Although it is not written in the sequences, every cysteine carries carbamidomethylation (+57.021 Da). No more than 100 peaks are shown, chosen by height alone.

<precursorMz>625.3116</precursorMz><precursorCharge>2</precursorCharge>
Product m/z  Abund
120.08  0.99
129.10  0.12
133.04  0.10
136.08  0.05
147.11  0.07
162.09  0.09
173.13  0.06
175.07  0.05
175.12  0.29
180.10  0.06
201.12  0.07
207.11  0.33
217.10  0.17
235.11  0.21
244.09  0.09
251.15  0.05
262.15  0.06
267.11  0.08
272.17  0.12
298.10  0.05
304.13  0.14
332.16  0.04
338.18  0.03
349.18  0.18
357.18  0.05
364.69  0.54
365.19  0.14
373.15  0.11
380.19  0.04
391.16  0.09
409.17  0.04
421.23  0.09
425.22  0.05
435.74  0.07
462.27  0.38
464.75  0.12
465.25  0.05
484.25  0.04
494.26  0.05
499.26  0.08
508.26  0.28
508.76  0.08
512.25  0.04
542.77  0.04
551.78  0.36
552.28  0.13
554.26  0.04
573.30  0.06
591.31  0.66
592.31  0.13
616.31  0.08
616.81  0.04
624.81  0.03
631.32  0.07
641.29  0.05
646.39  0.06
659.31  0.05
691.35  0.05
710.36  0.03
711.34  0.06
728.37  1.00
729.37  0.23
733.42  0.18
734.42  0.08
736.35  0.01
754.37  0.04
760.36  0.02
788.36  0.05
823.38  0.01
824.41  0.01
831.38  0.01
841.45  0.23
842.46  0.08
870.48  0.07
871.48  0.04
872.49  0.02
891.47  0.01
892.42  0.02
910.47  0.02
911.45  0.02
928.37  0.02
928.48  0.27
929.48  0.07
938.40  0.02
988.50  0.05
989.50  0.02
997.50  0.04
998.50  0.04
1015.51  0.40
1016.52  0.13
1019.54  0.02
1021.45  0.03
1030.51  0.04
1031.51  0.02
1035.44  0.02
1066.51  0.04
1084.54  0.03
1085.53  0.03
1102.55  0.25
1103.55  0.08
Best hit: FSSSLHELSSR
Reliability: 0.99
Competing matches: none found
Elemental formula: C53H84N16O19 | Calculated monoisotopic mass: 1248.6099 Da | Intensity explained: 81% | Backbone bonds with an ion: 10 of 10 | From protein: Fas-binding factor 1 (FBF1, Q8TES7) | Location: 747-757 | Organism: Homo sapiens | Observed mass: 1248.609 Da | Order not shown by the fragments: none
Fragment ions: y1+ +R (175.12), y2+ +S (262.15), y3+ +S (349.18), y4+ +L (462.27), y5+ +E (591.31), y6+ +H (728.37), y6++ (364.69), y7+ +L (841.45), y7++ (421.23), y8+ +S (928.48), y8++ (464.75), y9+ +S (1015.51), y9++ (508.26), y10+ +S (1102.55), y10++ (551.78), b2+ +FS (235.11), b4+ +SS (409.17), b6+ +LH (659.31), b7+ +E (788.36), y3-NH3+ (332.16), y5-H2O+ (573.30), y6-H2O+ (710.36), y6-NH3+ (711.34), y8-H2O+ (910.47), y8-NH3+ (911.45), y9-H2O+ (997.50), y9-H2O++ (499.26), y10-H2O+ (1084.54), y10-H2O++ (542.77), b2-H2O+ (217.10), b3-H2O+ (304.13), b4-H2O+ (391.16), a2+ (207.11), a6+ (631.32), a7+ (760.36), parent-H2O++ (616.31), int(SL-CO) (173.13), int(SS) (175.07), int(SL) (201.12), int(LH) (251.15), int(HE) (267.11), int(SLH) (338.18), int(LHE) (380.19), int(SSLH) (425.22), imm. F (120.08), y6++ 13C (365.19), y8++ 13C (465.25), y9++ 13C (508.76), y10++ 13C (552.28), y5+ 13C (592.31), parent-H2O++ 13C (616.81), y6+ 13C (729.37), y7+ 13C (842.46), y8+ 13C (929.48), y9-H2O+ 13C (998.50), y9+ 13C (1016.52), y10+ 13C (1103.55)

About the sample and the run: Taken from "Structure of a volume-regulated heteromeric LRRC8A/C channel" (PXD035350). Organisms in this study: Homo sapiens and Mus musculus. Proteolytic enzyme: trypsin. Instrument for these spectra: Orbitrap Exploris 480.